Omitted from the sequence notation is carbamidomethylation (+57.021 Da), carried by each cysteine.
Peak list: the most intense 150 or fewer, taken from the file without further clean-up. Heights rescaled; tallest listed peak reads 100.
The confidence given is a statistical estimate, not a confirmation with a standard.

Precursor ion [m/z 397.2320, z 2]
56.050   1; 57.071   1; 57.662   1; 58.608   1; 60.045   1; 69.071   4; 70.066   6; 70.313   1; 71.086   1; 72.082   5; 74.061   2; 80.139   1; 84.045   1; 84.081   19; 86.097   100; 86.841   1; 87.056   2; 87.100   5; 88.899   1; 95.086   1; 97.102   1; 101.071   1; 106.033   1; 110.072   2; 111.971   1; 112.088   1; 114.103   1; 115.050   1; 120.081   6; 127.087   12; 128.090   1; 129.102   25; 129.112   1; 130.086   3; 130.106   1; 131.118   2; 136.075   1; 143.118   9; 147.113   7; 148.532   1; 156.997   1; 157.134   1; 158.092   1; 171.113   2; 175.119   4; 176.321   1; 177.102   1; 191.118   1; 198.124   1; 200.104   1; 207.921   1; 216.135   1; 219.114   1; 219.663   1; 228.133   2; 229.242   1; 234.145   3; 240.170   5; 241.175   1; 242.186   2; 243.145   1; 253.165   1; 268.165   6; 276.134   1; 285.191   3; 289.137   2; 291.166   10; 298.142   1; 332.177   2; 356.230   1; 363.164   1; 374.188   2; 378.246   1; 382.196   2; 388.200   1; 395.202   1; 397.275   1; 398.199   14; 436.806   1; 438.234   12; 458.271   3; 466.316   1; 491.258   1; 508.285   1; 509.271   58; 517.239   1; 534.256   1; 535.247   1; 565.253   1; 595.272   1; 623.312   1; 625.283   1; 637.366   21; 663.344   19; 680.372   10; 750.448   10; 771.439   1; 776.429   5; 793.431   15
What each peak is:
147.11  y1 +K
234.15  y2 +S
291.17  y3 +G
438.23  y4 +F
509.27  y5 +A
680.37  y6 +K(+43.01)
285.19  b2 +IK(+43.01)
356.23  b3 +A
129.10  y1-H2O
130.09  y1-NH3
216.14  y2-H2O
491.26  y5-H2O
663.34  y6-NH3
332.18  y6-NH3++
268.17  b2-NH3
243.15  b4-H2O++
191.12  AF-CO internal
219.11  AF internal
276.13  AFG internal
363.16  AFGS internal
60.05  immonium S
84.08  immonium K-NH3
86.10  immonium L/I
120.08  immonium F
87.10  immonium L/I iso1
130.11  y1-H2O iso1
First choice: IK(+43.01)AFGSK [high]
Elemental formula: C36H60N10O10; Monoisotopic mass: 792.4494 Da; Precursor mass error: +0.1 ppm; Share of listed intensity explained: 63%; Backbone bonds with an ion: 6 of 6; From protein: Phosphoenolpyruvate carboxykinase (ATP) (pckA, Q9HTZ7); Residues: 401-407; Observed mass: 792.449 Da; Residues whose order the peaks leave open: none

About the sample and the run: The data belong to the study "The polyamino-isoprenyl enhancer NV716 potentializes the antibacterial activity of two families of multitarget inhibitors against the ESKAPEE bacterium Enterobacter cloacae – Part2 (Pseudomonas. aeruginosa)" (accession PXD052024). The specimen is from Pseudomonas aeruginosa BWHPSA046. Sample details: strain: PAO1; material: total cell lysate; extract: streptavidin enrichment of desthiobiotin-clicked proteins. The digest was prepared with trypsin. These spectra were measured on Q Exactive Plus. The software merged each recognised isotope cluster into one peak at charge 1.